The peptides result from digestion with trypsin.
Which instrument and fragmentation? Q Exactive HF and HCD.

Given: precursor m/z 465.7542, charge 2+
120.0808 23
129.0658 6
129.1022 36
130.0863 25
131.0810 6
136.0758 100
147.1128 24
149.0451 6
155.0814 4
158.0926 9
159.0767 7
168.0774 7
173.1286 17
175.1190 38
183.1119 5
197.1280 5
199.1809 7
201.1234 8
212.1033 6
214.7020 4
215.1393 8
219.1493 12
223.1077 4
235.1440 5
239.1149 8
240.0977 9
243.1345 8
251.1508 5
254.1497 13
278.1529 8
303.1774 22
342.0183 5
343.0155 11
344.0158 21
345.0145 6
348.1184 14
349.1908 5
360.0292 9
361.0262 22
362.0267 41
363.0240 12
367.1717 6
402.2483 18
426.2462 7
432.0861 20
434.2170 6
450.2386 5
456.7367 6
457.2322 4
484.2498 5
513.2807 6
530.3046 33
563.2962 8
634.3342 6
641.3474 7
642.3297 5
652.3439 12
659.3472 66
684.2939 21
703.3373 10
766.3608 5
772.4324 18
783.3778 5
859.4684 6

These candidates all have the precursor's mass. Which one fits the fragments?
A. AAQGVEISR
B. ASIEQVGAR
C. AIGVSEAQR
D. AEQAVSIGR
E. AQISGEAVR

B
The number of matched b and y ions is 2 for A, 8 for B, 3 for C, 2 for D and 3 for E.

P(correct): 99%
Peak labels:
a(2) 131.0810
y(1)-NH3 158.0926
b(2) 159.0767
y(1) 175.1190
b(3)-H2O 254.1497
y(3) 303.1774
y(4) 402.2483
y(5)-NH3 513.2807
y(5) 530.3046
y(6) 659.3472
y(7) 772.4324
y(8) 859.4684